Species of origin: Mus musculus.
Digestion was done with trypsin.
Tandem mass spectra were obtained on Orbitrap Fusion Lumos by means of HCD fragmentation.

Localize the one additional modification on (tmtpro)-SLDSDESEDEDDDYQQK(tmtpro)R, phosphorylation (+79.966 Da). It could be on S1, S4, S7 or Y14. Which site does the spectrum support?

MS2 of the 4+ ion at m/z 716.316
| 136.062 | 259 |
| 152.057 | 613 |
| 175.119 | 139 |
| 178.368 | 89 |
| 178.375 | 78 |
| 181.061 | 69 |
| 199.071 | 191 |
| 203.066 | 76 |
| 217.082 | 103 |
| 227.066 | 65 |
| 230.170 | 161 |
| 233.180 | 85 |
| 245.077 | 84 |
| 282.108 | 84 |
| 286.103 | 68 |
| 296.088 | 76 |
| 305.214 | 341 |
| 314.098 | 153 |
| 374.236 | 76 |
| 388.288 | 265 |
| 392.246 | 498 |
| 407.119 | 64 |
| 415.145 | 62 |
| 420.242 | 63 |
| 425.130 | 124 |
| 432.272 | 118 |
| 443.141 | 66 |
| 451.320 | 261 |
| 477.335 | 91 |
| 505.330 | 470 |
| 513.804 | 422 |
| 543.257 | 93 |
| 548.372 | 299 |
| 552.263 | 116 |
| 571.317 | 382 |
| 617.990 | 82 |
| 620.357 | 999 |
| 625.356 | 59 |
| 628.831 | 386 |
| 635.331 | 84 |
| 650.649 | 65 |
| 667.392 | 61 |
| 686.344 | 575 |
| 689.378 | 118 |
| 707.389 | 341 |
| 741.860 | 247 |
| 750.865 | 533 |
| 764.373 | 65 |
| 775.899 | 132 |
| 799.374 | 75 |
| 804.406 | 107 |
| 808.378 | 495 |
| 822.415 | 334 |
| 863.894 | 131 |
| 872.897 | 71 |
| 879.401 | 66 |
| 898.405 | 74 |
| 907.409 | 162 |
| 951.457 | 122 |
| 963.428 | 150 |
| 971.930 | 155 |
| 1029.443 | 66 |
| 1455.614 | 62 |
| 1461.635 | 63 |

Putting the modification on S7 matches b4 at 707.389, b5 at 822.415 and b6 at 951.457; putting it on S4 does not. S7 fits b1 at 392.246, b2 at 505.330 and b3 at 620.357; the alternative, S1, fails to. Ion evidence (y8(2+) at 686.344, y9(2+) at 750.865 and y10(2+) at 808.378) fits S7, not Y14. The site is S7, that is, (tmtpro)-SLDSDES(ph)EDEDDDYQQK(tmtpro)R.

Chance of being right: 0.99
Assignments: 175.12 -> y1 +R, 432.27 -> y4(2+) +QQK(tmtpro), 513.80 -> y5(2+) +Y, 571.32 -> y6(2+) +D, 628.83 -> y7(2+) +D, 686.34 -> y8(2+) +D, 750.87 -> y9(2+) +E, 808.38 -> y10(2+) +D, 872.90 -> y11(2+) +E, 392.25 -> b1 +(tmtpro)-S, 505.33 -> b2 +L, 620.36 -> b3 +D, 707.39 -> b4 +S, 822.42 -> b5 +D, 951.46 -> b6 +E, 741.86 -> y9-H2O(2+), 799.37 -> y10-H2O(2+), 863.89 -> y11-H2O(2+), 907.41 -> y12-H3PO4(2+), 971.93 -> y13-H3PO4(2+), 1029.44 -> y14-H3PO4(2+), 689.38 -> b4-H2O, 804.41 -> b5-H2O, 477.34 -> a2, 203.07 -> int DS, 217.08 -> int DE-CO, 227.07 -> int DE-H2O, 245.08 -> int DE, 305.21 -> intact tag